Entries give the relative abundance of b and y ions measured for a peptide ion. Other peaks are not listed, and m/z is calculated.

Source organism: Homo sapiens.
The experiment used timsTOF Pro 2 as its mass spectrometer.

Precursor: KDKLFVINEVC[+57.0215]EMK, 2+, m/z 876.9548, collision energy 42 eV
278.153 53 y2
485.308 55 b4
567.227 72 y4
632.377 100 b5
731.445 90 b6
795.338 55 y6
844.529 55 b7
909.380 98 y7
958.572 82 b8
1022.465 65 y8
1186.683 83 b10
1268.601 26 y10
1346.714 9 b11
1381.685 27 y11
1475.756 55 b12

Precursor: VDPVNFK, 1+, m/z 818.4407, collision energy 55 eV
294.181 27 y2
312.155 42 b3
408.224 49 y3
411.224 31 b4
507.293 18 y4
525.267 32 b5
604.345 100 y5
672.335 38 b6
719.372 41 y6

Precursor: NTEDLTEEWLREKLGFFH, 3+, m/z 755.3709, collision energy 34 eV
345.140 18 b3
460.167 23 b4
573.251 36 b5
573.825 26 y9^2
620.319 28 y5
666.864 26 y10^2
674.299 14 b6
731.385 34 y11^2
748.414 4 y6
795.907 30 y12^2
803.342 12 b7
822.897 21 b13^2
846.431 19 y13^2
902.973 32 y14^2
960.486 29 y15^2
1025.007 100 y16^2
1033.558 13 y8
1055.018 22 b17^2
1075.531 14 y17^2
1146.642 26 y9
1387.649 4 b11

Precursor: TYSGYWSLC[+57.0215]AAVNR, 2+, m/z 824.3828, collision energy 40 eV
289.162 64 y2
352.150 34 b3
409.172 69 b4
459.267 59 y4
530.305 37 y5
572.235 64 b5
690.335 74 y6
758.314 89 b6
803.419 70 y7
845.346 46 b7
890.451 100 y8
1076.531 83 y9
1239.594 72 y10
1260.535 32 b11
1296.615 52 y11
1383.647 15 y12

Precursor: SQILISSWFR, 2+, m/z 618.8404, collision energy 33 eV
216.098 58 b2
322.187 30 y2
329.182 44 b3
442.266 48 b4
595.299 77 y4
642.382 26 b6
682.331 100 y5
795.415 53 y6
908.499 49 y7
1021.583 46 y8

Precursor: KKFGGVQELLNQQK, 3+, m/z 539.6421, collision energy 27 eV
373.221 42 b7^2
404.266 64 b3
437.743 77 b8^2
461.287 37 b4
494.285 25 b9^2
500.775 50 y8^2
517.273 50 y4
518.309 100 b5
617.377 95 b6
630.357 54 y5
671.878 44 b12^2
735.907 39 b13^2
743.441 37 y6
745.436 96 b7
872.484 76 y7
874.478 12 b8
987.562 35 b9
1000.542 16 y8
1100.646 20 b10